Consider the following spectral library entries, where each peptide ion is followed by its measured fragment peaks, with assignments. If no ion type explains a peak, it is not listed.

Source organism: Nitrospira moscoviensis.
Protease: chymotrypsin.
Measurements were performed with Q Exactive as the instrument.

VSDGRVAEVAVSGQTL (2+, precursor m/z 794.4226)
132.102	33	y1
159.113	17	a2
187.108	26	b2
215.139	37	y2-H2O
233.148	63	y2
273.120	59	internal-SGQ
287.136	14	internal-GQT
374.169	32	internal-SGQT
487.253	27	y5-H2O
515.254	20	b5
685.367	15	b7
814.408	89	b8
885.465	15	y9-H2O
913.477	41	b9
984.513	100	b10
1055.576	68	y11-H2O
1083.586	71	b11
1170.617	29	b12
1227.640	29	b13
1327.693	19	a14
1355.700	16	b14
Est. probability: 0.99

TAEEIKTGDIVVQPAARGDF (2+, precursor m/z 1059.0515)
173.093	58	b2
201.087	10	internal-AE
231.098	9	internal-EE-CO
241.082	7	internal-EE-H2O
242.186	12	internal-IK
259.093	54	internal-EE
284.125	13	b3-H2O
302.135	57	b3
330.132	13	internal-AEE
372.178	13	internal-EEI
403.183	13	a4
413.168	14	b4-H2O
431.178	100	b4
526.254	14	b5-H2O
544.265	21	b5
568.283	9	internal-PAARGD
636.312	8	y6
733.366	88	y7
755.400	10	b7-H2O
773.407	20	b7
830.427	9	b8
844.403	12	y8-NH3
861.427	30	y8
945.452	15	b9
960.495	40	y9
1172.646	41	y11
1287.680	19	y12
1344.690	62	y13
1427.717	8	y14-H2O
1445.751	89	y14
1573.842	51	y15
Est. probability: 0.99

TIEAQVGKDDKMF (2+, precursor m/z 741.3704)
104.054	10	immonium M
120.081	4	immonium F
166.087	5	y1
183.077	6	internal-EA-H2O
186.124	24	internal-GK
187.145	100	a2
197.129	3	b2-H2O
200.103	7	internal-AQ
201.087	2	internal-EA
215.140	33	b2
243.134	3	internal-IE
244.130	3	internal-KD
285.193	2	internal-VGK
297.127	4	y2
311.136	9	internal-EAQ-H2O
326.171	2	b3-H2O
329.146	7	internal-EAQ
344.182	12	b3
415.220	5	b4
416.178	4	internal-GKDD
425.222	4	y3
487.251	4	internal-KDDK
561.268	9	y10-NH3^2+
840.396	8	y7
939.460	5	y8
1050.487	4	y9-NH3
Est. probability: 0.99